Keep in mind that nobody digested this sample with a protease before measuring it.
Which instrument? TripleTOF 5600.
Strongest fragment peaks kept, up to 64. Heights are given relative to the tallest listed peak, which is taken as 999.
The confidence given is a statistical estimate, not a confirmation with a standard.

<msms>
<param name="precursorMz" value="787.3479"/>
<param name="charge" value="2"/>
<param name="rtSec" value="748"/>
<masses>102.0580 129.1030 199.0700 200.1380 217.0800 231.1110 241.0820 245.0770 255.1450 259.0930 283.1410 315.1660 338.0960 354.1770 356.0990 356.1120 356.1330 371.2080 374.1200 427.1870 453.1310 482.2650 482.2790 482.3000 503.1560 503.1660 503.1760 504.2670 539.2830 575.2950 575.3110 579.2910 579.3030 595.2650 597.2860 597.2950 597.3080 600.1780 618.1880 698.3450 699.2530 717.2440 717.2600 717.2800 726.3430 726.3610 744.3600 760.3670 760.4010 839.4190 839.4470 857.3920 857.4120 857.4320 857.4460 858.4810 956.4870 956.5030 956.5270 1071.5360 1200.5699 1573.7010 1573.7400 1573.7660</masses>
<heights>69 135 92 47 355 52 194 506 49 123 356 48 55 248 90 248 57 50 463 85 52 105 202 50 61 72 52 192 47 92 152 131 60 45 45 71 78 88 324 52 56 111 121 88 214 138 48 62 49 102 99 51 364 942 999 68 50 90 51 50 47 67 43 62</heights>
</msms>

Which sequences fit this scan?
DEEEDVPGQAKDEL
Match confidence: 99%

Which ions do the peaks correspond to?
200.1380 (internal AK) | 217.0800 (a2) | 241.0820 (internal EE-H2O) | 245.0770 (b2) | 259.0930 (internal EE) | 283.1410 (internal PGQ) | 315.1660 (internal AKD) | 354.1770 (internal PGQA) | 356.1120 (b3-H2O) | 374.1200 (b3) | 503.1660 (b4) | 504.2670 (y4) | 575.3110 (y5) | 600.1780 (b5-H2O) | 618.1880 (b5) | 699.2530 (b6-H2O) | 717.2600 (b6) | 839.4190 (y8-H2O) | 857.4320 (y8) | 956.5030 (y9) | 1071.5360 (y10) | 1200.5699 (y11)